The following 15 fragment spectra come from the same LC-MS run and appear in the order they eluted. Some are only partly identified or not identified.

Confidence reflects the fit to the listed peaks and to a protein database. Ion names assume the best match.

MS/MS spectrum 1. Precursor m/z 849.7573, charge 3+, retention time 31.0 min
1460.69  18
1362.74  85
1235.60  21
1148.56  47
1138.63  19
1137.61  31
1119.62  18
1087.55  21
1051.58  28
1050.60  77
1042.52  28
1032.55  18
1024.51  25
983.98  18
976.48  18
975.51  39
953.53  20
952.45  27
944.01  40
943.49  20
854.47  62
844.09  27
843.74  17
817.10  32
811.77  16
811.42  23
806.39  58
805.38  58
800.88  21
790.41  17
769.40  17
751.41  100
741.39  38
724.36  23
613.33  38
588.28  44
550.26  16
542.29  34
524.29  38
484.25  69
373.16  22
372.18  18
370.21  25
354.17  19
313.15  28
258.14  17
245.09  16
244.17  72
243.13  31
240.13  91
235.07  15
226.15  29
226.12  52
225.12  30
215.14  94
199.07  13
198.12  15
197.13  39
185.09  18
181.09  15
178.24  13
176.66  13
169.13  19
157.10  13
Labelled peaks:
ion	m/z
a2	215.14
EK-H2O internal	240.13
y14-H3PO4	1362.74
y11-H3PO4	1050.60
y2	244.17
y9-H3PO4	854.47
PQ internal	226.12
y11	1148.56
PM(ox)QSK internal	588.28
y19-H3PO4²⁺	975.51
PV internal	197.13
y8-H3PO4	741.39
y7-H3PO4	613.33
y6-H3PO4	542.29
parent-H3PO4³⁺	817.10
y12-H3PO4	1137.61
b2	243.13
b2-H2O	225.12
y2-H2O	226.15
PQS internal	313.15
parent-NH3³⁺	844.09
y9	952.45
y19²⁺	1024.51
y4-H3PO4	370.21
PM(ox)Q internal	373.16
b9	1087.55
y12	1235.60
y10-H3PO4	953.53
b3-H2O	354.17
PV-CO internal	169.13
y14	1460.69
b3	372.18
SP internal	185.09
parent-H2O³⁺	843.74
EK internal	258.14
PM(ox) internal	245.09
PQ-CO internal	198.12
y3-H3PO4²⁺	157.10
Proposed sequence: ELEKPM(ox)QSKPQSPVIQATAGS(ph)PK
Probability correct: 95%
Mods: oxidation on M6 and phosphorylation on S21 | Calculated monoisotopic mass: 2546.2452 Da | Protein: Brefeldin A-inhibited guanine nucleotide-exchange protein 2 (Arfgef2, A2A5R2)

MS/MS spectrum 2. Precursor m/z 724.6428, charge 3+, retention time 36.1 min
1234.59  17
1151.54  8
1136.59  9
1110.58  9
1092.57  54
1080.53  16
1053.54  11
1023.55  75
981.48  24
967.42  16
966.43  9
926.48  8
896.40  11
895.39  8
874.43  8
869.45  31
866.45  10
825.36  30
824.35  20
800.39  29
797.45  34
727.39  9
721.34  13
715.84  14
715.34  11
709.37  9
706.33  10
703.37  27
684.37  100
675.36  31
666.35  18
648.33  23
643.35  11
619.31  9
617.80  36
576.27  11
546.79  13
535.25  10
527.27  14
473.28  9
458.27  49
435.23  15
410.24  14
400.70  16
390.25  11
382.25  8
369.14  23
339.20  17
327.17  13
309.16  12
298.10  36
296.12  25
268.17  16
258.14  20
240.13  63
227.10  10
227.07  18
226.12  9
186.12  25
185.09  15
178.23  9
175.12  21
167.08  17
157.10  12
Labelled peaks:
ion	m/z
y8-H3PO4	869.45
y6	703.37
y1	175.12
y8	967.42
y8-H3PO4²⁺	435.23
y10-H3PO4²⁺	527.27
y13-H3PO4²⁺	715.84
y3	390.25
y10²⁺	576.27
y10-H3PO4	1053.54
Proposed sequence: MGPSSSPIPS(ph)PSPS(ph)PTDSKR
Probability correct: 40%
Lower-ranked matches: MGPSSS(ph)PIPSPSPS(ph)PTDSKR, 30%; MGPSS(ph)SPIPSPSPS(ph)PTDSKR, 10%; MGPS(ph)SSPIPSPSPS(ph)PTDSKR, 10%
The site of the modification is ambiguous.
Protein: Protein kinase C gamma type (Prkcg, P63318)

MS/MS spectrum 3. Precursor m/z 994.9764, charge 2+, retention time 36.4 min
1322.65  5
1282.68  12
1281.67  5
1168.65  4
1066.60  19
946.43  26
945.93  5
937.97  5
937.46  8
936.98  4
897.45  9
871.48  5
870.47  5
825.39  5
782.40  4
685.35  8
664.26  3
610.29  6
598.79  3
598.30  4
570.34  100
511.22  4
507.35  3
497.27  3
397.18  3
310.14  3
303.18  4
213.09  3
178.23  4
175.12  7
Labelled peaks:
ion	m/z
y6	570.34
y11	1066.60
y7	685.35
y1	175.12
b6-H3PO4	610.29
y9 isotope	871.48
y9	870.47
y13	1281.67
b5-H3PO4	511.22
y3	303.18
b4-H3PO4	397.18
DP internal	213.09
PVGKD internal	497.27
Proposed sequence: S(ph)PTENVNTPVGKDPGLAGR
Probability correct: 85%
Lower-ranked matches: SPT(ph)ENVNTPVGKDPGLAGR, 10%
The site of the modification is ambiguous.
Mods: phosphorylation on S1 | Calculated monoisotopic mass: 1987.9364 Da | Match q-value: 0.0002 | Protein: MAP kinase-activating death domain protein (Madd, Q80U28)

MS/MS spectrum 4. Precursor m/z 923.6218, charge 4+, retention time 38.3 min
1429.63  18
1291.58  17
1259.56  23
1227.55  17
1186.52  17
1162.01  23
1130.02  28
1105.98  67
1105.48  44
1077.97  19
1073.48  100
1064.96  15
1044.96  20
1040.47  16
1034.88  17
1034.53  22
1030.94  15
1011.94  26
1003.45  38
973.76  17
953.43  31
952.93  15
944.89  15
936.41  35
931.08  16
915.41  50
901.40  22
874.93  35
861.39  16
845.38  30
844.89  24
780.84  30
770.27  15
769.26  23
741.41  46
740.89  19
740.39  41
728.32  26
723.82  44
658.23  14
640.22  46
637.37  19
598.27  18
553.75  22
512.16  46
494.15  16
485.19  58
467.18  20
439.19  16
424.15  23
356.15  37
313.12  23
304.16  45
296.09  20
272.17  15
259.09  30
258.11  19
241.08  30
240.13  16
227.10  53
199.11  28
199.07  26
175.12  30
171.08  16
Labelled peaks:
ion	m/z
y18-CH4SO²⁺	1073.48
y18²⁺ isotope	1105.98
EPEE internal	485.19
y2	304.16
y18²⁺	1105.48
y11²⁺	723.82
y16²⁺	1003.45
EPE internal	356.15
y23³⁺	936.41
y15²⁺ isotope	953.43
y1	175.12
y12²⁺	780.84
y19-CH4SO²⁺	1130.02
b2-H3PO4	199.07
y13²⁺	844.89
y19²⁺	1162.01
y8²⁺	553.75
PEEEI internal	598.27
y15²⁺	952.93
b6-H3PO4	658.23
Proposed sequence: ES(ph)ESDQEPEEEIGM(ox)TSEKNPQDEQERMEER
Probability correct: 50%
Lower-ranked matches: ESES(ph)DQEPEEEIGM(ox)TSEKNPQDEQERMEER, 40%
The site of the modification is ambiguous.
Protein: Isoform 3 of Ankyrin-2 (Ank2, Q8C8R3-3)

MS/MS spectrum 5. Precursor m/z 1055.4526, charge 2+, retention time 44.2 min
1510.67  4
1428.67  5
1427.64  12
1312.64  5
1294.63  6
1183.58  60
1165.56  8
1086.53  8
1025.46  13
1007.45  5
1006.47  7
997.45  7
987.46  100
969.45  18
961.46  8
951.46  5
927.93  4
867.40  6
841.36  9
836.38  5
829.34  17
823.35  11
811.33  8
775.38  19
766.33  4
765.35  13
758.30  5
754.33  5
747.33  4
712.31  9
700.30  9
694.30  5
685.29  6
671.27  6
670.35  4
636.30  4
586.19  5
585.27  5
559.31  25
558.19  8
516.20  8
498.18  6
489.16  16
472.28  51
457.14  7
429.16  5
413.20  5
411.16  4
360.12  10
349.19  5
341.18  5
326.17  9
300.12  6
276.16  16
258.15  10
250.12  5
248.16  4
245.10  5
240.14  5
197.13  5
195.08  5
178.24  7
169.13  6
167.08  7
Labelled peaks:
ion	m/z
y9	987.46
y11	1183.58
y4	472.28
y5	559.31
y7	775.38
y9-H2O	969.45
b8-H3PO4	829.34
PM(ox)DE internal	489.16
y2	276.16
b10-H3PO4	1025.46
y13	1427.64
PM(ox)D internal	360.12
y2-H2O	258.15
EPV internal	326.17
b7-H3PO4	700.30
PDSES internal	516.20
y10	1086.53
parent-H3PO4²⁺	1006.47
PV-CO internal	169.13
PDS internal	300.12
PM(ox)DEPV internal	685.29
y15²⁺	836.38
PM(ox) internal	245.10
PDSE internal	429.16
ESPV internal	413.20
b6-H3PO4	585.27
PV internal	197.13
y12	1312.64
b4-H3PO4	341.18
Proposed sequence: ASLS(ph)PM(ox)DEPVPDSESPVEK
Probability correct: 90%
Lower-ranked matches: AS(ph)LSPM(ox)DEPVPDSESPVEK, 5%
The site of the modification is ambiguous.
Mods: phosphorylation on S4 and oxidation on M6 | Calculated monoisotopic mass: 2108.8861 Da | Protein: Microtubule-associated protein 1B (Map1b, P14873)

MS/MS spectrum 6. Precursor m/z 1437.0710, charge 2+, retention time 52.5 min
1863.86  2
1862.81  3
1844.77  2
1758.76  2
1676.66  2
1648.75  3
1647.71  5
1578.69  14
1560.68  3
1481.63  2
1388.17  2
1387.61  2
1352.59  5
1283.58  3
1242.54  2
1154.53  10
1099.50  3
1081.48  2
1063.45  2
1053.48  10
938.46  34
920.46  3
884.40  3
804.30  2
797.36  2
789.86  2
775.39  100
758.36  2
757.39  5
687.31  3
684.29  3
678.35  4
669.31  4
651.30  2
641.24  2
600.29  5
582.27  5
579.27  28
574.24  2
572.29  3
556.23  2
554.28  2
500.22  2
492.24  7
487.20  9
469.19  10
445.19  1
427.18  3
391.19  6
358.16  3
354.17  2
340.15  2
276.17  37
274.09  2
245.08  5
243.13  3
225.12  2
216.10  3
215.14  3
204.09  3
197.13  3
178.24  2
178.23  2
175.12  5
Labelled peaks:
ion	m/z
y7	775.39
y2	276.17
y8	938.46
y5	579.27
y14-H3PO4	1578.69
y9	1053.48
y10	1154.53
b4-H2O	469.19
b4	487.20
y4	492.24
y3	391.19
ED internal	245.08
y12-H3PO4	1352.59
y7-H2O	757.39
b5	600.29
y1	175.12
b5-H2O	582.27
b6-H2O	669.31
y6	678.35
SQ internal	216.10
a2	215.14
y11	1283.58
IED internal	358.16
b2	243.13
b8-H2O	884.40
b6	687.31
PV internal	197.13
b10-H3PO4	1099.50
a5	572.29
y8-H2O	920.46
b2-H2O	225.12
y13-H3PO4	1481.63
y14	1676.66
b7-H2O	797.36
IED-H2O internal	340.15
y7-NH3	758.36
b3-H2O	354.17
y14-H3PO4²⁺	789.86
EDLS internal	445.19
Proposed sequence: EIEDLSQSQS(ph)PES(ph)ETDYPVSTDTR
Probability correct: 60%
Lower-ranked matches: EIEDLSQS(ph)QSPES(ph)ETDYPVSTDTR, 35%
The site of the modification is ambiguous.
Protein: Neurobeachin (Nbea, Q9EPN1)

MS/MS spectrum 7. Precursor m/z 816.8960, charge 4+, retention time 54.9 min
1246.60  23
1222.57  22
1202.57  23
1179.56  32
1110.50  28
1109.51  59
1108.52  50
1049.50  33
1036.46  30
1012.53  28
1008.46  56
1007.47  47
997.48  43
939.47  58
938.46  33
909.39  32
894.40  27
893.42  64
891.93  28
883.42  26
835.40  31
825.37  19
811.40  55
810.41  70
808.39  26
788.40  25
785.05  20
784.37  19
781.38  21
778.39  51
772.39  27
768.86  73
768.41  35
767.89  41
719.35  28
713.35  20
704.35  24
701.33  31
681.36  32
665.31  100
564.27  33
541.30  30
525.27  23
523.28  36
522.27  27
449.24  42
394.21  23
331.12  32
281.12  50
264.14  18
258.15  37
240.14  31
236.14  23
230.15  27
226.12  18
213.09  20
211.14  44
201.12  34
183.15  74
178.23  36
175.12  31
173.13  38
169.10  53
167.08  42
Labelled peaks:
ion	m/z
y6	665.31
y8	893.42
y10 isotope	1109.51
y9 isotope	1008.46
y7	778.39
y10	1108.52
y9	1007.47
b27³⁺	997.48
y4	449.24
y2-NH3	258.15
y5	564.27
TND internal	331.12
b5-H2O	541.30
y14-NH3²⁺	772.39
b8	894.40
b2-H2O	213.09
Proposed sequence: ETTKVGT(ph)PTDIHSEKELPITNDITDSSQK
Probability correct: 50%
Lower-ranked matches: ET(ph)TKVGTPTDIHSEKELPITNDITDSSQK, 15%; ETT(ph)KVGTPTDIHSEKELPITNDITDSSQK, 10%; ETTKVGTPTDIHS(ph)EKELPITNDITDSSQK, 10%
The site of the modification is ambiguous.

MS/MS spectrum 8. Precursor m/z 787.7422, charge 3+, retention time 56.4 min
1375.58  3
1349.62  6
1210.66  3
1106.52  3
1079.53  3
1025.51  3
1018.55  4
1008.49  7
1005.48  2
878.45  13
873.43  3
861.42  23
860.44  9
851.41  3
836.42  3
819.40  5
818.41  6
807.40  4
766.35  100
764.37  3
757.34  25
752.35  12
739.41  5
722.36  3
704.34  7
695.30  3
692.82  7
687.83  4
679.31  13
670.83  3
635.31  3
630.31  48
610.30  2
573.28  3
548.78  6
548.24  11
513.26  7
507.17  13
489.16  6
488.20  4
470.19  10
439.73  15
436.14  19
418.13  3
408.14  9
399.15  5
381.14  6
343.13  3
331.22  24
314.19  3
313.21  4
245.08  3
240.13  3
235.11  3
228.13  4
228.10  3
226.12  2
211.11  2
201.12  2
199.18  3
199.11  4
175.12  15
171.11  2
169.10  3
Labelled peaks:
ion	m/z
y1	175.12
y19-H3PO4²⁺	1018.55
b2	228.13
b2-NH3	211.11
Proposed sequence: VQSLEGEKLSPKSDIS(ph)PLTPR
Probability correct: 35%
Lower-ranked matches: VQSLEGEKLS(ph)PKSDISPLTPR, 10%; VQSLEGEKLSPKSDISPLT(ph)PR, 10%; VQSLEGEKLSPKS(ph)DISPLTPR, 5%
The site of the modification is ambiguous.

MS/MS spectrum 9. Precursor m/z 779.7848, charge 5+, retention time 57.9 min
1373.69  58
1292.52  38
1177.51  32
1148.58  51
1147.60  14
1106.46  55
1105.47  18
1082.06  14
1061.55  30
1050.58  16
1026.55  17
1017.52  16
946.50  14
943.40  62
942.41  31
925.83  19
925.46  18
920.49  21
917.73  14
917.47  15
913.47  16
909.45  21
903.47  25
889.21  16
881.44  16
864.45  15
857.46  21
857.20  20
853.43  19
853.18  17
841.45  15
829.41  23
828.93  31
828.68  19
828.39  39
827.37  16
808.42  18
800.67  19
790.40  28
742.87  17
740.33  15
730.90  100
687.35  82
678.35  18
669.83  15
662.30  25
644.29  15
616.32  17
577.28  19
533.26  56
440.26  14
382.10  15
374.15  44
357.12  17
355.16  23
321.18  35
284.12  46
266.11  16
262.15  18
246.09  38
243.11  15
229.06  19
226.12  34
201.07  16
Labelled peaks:
ion	m/z
y13²⁺	687.35
y13	1373.69
y5	533.26
y11	1148.58
b3	374.15
b2	246.09
y3	321.18
y10	1061.55
y7	790.40
y8	903.47
y6	662.30
b2-NH3	229.06
y25³⁺	925.46
y13-H2O²⁺	678.35
y22³⁺	808.42
b3-NH3	357.12
y14-NH3²⁺	742.87
y6-H2O	644.29
Proposed sequence: MNQLLS(ph)RTPALS(ph)PQRPLTTQQPQSGTLKEPDSSK
Probability correct: 45%
Lower-ranked matches: MNQLLS(ph)RT(ph)PALSPQRPLTTQQPQSGTLKEPDSSK, 30%; MNQLLS(ph)RTPALSPQRPLT(ph)TQQPQSGTLKEPDSSK, 5%
The site of the modification is ambiguous.

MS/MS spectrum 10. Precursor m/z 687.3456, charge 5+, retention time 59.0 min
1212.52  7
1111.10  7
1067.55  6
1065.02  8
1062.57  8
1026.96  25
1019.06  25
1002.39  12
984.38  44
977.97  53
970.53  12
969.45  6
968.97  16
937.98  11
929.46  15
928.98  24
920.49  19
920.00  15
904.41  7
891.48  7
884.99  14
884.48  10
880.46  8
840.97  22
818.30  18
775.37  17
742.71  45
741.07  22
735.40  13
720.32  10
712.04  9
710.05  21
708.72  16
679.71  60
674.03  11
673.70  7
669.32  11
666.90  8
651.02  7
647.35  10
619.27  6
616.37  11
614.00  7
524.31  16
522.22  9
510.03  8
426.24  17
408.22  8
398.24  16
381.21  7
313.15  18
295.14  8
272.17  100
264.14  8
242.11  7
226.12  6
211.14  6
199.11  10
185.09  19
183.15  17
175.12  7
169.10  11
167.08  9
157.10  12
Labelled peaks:
ion	m/z
y2	272.17
y20³⁺	679.71
b9-H2O	984.38
y20²⁺	1019.06
y16²⁺	840.97
y22³⁺	741.07
PS internal	185.09
b7	818.30
PL-CO internal	183.15
y10²⁺	524.31
y21³⁺	708.72
y18²⁺	920.00
y17²⁺ isotope	884.99
b9	1002.39
y19²⁺	970.53
PS-CO internal	157.10
AP internal	169.10
y12²⁺	616.37
y17²⁺	884.48
y19³⁺	647.35
b2	199.11
b7-H3PO4	720.32
PS-H2O internal	167.08
y13²⁺	666.90
y21²⁺	1062.57
y1	175.12
b11	1212.52
y22²⁺	1111.10
b9-H3PO4	904.41
PL internal	211.14
Proposed sequence: TPS(ph)PPEEPSPLPSPTASPNHTLAPASPAPVRPR
Probability correct: 75%
Lower-ranked matches: TPSPPEEPS(ph)PLPSPTASPNHTLAPASPAPVRPR, 5%; T(ph)PSPPEEPSPLPSPTASPNHTLAPASPAPVRPR, 5%
The site of the modification is ambiguous.

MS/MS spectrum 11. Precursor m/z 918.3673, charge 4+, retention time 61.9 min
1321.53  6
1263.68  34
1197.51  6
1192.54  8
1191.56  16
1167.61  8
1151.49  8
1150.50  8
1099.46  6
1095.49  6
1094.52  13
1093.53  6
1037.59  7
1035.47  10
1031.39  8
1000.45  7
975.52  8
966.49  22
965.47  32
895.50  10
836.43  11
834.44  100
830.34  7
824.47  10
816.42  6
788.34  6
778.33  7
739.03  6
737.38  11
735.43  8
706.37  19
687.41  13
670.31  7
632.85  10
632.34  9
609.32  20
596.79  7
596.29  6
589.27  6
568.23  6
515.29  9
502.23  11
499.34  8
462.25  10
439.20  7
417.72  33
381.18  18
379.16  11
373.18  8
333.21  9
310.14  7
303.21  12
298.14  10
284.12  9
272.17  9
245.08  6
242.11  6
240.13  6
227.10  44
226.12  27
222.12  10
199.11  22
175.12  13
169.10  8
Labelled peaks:
ion	m/z
y7	834.44
y7²⁺	417.72
y8	965.47
y5	609.32
y10	1191.56
y9	1094.52
PQFE internal	502.23
y6	737.38
y4	462.25
y3	333.21
b11	1031.39
y10²⁺ isotope	596.79
b5-H2O	439.20
b6-H2O	568.23
y7-H2O	816.42
b3	242.11
y10²⁺	596.29
Proposed sequence: GPSSQEDESGGLEDS(ph)PDRGAC(cam)ST(ph)PEMPQFESVK
Probability correct: 30%
Lower-ranked matches: GPSSQEDESGGLEDS(ph)PDRGAC(cam)S(ph)TPEMPQFESVK, 20%; GPSS(ph)QEDESGGLEDS(ph)PDRGAC(cam)STPEMPQFESVK, 10%; GPSSQEDESGGLEDSPDRGAC(cam)S(ph)T(ph)PEMPQFESVK, 5%
The site of the modification is ambiguous.

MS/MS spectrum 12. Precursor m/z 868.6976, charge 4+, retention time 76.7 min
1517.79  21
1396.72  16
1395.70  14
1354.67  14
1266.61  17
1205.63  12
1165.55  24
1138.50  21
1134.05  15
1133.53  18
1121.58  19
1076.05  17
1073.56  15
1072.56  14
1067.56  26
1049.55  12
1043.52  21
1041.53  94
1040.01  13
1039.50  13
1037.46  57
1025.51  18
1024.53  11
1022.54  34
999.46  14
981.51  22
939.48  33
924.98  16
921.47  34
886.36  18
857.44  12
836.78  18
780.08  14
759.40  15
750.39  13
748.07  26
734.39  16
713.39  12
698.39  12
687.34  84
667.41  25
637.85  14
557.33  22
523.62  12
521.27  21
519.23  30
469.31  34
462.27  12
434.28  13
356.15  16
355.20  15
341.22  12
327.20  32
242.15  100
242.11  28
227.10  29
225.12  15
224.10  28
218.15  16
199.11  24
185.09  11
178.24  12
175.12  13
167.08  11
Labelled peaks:
ion	m/z
y11	1041.53
y7	687.34
PSG-H2O internal	224.10
PSG internal	242.11
b15-H3PO4	1517.79
y11²⁺	521.27
GLPS internal	355.20
b15-H3PO4²⁺	759.40
b10-NH3	1073.56
b10-H2O	1072.56
y15	1395.70
b12²⁺	637.85
y1	175.12
b6	698.39
y9	857.44
PPPGL internal	462.27
Proposed sequence: RLNNLSPASHLASSS(ph)PPPGLPSGLPSGLPSGSPSR
Probability correct: 35%
Lower-ranked matches: RLNNLSPASHLAS(ph)SSPPPGLPSGLPSGLPSGSPSR, 10%; RLNNLSPASHLASS(ph)SPPPGLPSGLPSGLPSGSPSR, 10%; RLNNLSPAS(ph)HLASSSPPPGLPSGLPSGLPSGSPSR, 5%
The site of the modification is ambiguous.

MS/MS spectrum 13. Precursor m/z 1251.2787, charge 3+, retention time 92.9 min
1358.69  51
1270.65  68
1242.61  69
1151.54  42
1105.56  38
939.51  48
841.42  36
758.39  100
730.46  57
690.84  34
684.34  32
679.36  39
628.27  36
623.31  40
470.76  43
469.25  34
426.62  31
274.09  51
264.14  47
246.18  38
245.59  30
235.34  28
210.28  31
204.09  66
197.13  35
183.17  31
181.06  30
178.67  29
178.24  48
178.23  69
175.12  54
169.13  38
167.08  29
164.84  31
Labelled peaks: none made
Proposed sequence: not identified

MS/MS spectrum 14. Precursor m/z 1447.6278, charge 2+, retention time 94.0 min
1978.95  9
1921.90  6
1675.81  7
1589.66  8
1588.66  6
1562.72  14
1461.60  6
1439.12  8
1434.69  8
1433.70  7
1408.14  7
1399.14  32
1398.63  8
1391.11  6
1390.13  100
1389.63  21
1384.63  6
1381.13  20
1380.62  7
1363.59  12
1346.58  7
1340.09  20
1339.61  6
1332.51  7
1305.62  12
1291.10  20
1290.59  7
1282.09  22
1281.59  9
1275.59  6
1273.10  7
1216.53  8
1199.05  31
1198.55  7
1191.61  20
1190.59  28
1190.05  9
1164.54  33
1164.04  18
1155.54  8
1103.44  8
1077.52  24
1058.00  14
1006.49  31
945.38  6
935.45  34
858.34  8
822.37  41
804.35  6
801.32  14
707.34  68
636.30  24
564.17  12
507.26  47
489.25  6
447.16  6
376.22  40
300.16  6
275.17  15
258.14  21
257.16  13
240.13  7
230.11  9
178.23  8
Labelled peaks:
ion	m/z
y6	707.34
y4	507.26
y7	822.37
y3	376.22
y8	935.45
y22²⁺ isotope	1164.54
y9	1006.49
y5	636.30
y10	1077.52
y2-NH3	258.14
y25-H3PO4²⁺ isotope	1291.10
y22²⁺	1164.04
y2	275.17
y20²⁺	1058.00
y2-H2O	257.16
y12	1305.62
PSS(ph)PD internal	564.17
TQ internal	230.11
parent-H3PO4²⁺	1398.63
y22-NH3²⁺	1155.54
y13 isotope	1434.69
y23-H3PO4²⁺	1198.55
y25-H3PO4²⁺	1290.59
y13	1433.70
b13	1332.51
y15	1675.81
DAEM internal	447.16
y4-H2O	489.25
y7-H2O	804.35
DLA internal	300.16
Proposed sequence: SEPSS(ph)PDHGSSAIEQDLAALDAEMTQK
Probability correct: 85%
Lower-ranked matches: SEPS(ph)SPDHGSSAIEQDLAALDAEMTQK, 10%
The site of the modification is ambiguous.
Mods: phosphorylation on S5 | Calculated monoisotopic mass: 2893.2325 Da

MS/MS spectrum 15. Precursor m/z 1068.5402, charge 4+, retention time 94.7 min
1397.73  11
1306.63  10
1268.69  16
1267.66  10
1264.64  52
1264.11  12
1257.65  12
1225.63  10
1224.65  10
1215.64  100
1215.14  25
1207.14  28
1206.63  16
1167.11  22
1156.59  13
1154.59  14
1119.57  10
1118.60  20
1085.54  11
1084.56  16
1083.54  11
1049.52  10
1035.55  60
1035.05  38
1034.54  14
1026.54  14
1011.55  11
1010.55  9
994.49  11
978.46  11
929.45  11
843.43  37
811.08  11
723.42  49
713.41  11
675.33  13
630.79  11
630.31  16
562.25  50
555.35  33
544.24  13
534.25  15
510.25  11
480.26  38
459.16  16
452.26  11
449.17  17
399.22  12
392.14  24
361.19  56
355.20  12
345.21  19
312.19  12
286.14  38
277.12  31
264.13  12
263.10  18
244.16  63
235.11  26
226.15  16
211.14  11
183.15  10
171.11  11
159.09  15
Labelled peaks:
ion	m/z
y2	244.16
y6	723.42
y2-H2O	226.15
imm W	159.09
b4	355.20
b11	1049.52
Proposed sequence: VPSAPGQESPVPDTKST(ph)PPTRNEPTTPSWLAEIPPWVPK
Probability correct: 15%
Lower-ranked matches: VPSAPGQES(ph)PVPDTKSTPPTRNEPTTPSWLAEIPPWVPK, 15%; VPSAPGQESPVPDTKSTPPTRNEPTT(ph)PSWLAEIPPWVPK, 10%; VPSAPGQESPVPDTKS(ph)TPPTRNEPTTPSWLAEIPPWVPK, 5%
The site of the modification is ambiguous.

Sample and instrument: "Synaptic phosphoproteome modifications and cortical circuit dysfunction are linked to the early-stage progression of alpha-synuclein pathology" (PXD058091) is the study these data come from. The analysed material came from Mus musculus. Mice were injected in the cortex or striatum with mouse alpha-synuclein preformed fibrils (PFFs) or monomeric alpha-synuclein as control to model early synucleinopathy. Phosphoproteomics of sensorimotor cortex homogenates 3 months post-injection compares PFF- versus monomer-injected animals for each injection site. Experimental condition: strain: C57; material: sensorimotor cortex homogenate; treatment: monomeric alpha-synuclein (control); time: 3 months post-injection; extract: phosphopeptide enrichment (PolyMAC). Digestion protease: trypsin. Mass spectrometer: Orbitrap Fusion Lumos. Fragmentation method: HCD.